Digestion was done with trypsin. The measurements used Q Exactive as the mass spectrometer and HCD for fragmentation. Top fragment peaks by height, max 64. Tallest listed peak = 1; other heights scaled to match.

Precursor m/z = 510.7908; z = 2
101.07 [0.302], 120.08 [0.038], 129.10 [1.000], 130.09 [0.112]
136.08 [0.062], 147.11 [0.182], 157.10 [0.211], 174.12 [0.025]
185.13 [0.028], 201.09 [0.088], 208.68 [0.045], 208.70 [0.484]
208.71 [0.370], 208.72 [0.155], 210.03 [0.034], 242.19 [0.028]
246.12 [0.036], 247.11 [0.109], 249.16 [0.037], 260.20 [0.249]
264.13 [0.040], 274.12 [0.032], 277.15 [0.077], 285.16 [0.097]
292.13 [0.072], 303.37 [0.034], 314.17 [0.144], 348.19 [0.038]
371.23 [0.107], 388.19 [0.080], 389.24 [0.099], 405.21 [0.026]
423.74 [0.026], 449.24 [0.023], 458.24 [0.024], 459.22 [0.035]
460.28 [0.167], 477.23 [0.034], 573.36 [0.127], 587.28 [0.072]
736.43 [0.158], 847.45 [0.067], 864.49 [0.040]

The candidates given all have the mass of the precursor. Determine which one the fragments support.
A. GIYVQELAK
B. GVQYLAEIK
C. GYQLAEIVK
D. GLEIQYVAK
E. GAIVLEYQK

B, which is GVQYLAEIK.

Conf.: very strong, 99%
Assignments: 101.07 imm Q | 129.10 a2 | 130.09 y1-17 | 136.08 imm Y | 147.11 y1 | 157.10 b2 | 185.13 int LA | 201.09 int AE | 242.19 y2-18 | 249.16 int YL-28 | 260.20 y2 | 264.13 int QY-28 | 277.15 int YL | 285.16 b3 | 292.13 int QY | 314.17 int LAE | 348.19 int YLA | 371.23 y3-18 | 389.24 y3 | 405.21 int QYL | 423.74 y7-18(2+) | 460.28 y4 | 477.23 int YLAE | 573.36 y5 | 736.43 y6 | 847.45 y7-17 | 864.49 y7